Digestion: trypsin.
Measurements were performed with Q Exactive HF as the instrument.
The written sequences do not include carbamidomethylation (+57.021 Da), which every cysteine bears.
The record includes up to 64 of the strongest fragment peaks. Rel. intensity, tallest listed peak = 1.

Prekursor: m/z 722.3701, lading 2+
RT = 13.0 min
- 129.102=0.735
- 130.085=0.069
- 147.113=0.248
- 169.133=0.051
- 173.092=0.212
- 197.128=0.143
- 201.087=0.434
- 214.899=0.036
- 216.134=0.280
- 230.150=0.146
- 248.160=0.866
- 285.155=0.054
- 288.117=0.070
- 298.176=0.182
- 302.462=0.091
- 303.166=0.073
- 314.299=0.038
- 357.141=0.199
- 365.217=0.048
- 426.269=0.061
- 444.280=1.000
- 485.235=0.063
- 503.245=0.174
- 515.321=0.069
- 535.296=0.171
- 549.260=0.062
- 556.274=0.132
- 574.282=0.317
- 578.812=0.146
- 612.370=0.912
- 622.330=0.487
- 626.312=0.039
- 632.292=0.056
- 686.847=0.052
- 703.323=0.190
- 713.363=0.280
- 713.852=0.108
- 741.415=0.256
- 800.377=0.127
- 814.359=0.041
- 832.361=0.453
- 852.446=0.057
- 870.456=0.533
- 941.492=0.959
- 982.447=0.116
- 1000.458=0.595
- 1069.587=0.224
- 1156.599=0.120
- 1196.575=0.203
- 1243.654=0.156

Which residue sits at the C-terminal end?
The residue is lysine (K).

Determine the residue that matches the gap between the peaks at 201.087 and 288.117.
A gap of 87.030 fits serine (S), residue mass 87.032.

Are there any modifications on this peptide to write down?
No, none.

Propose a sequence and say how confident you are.
AESSKAEEPAPVTK
Assignment confidence: 0.99
Alternatives: nothing close

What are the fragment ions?
444.280 y(4), 941.492 y(9), 612.370 y(6), 248.160 y(2), 129.102 y(1)-H2O, 1000.458 b(10), 870.456 y(8), 622.330 y(12)++, 832.361 b(8), 201.087 b(2), 574.282 b(6), 216.134 SK internal, 713.363 parent-H2O++, 741.415 y(7), 147.113 y(1), 1069.587 y(10), 173.092 a(2), 1196.575 b(12), 357.141 b(4)-H2O, 703.323 b(7), 298.176 PVT internal, 503.245 b(5), 535.296 y(10)++, 1243.654 y(12), 578.812 y(11)++, 230.150 y(2)-H2O, 197.128 PV internal, 556.274 b(6)-H2O, 982.447 b(10)-H2O, 713.852 parent-NH3++, 303.166 SSK internal, 288.117 b(3), 515.321 y(5), 130.085 y(1)-NH3, 485.235 b(5)-H2O, 549.260 b(11)++, 426.269 y(4)-H2O, 852.446 y(8)-H2O, 285.155 SSK-H2O internal, 686.847 y(13)++, 169.133 PV-CO internal, 365.217 PAPV internal, 814.359 b(8)-H2O

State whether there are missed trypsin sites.
Missed sites: 1, after K5.

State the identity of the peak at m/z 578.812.
m/z 578.812 is assigned as y(11)++, that is, the last 11 residues (SKAEEPAPVTK), charge 2+.

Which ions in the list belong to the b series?
b2, b3, b5, b6, b7, b8, b10, b11 and b12.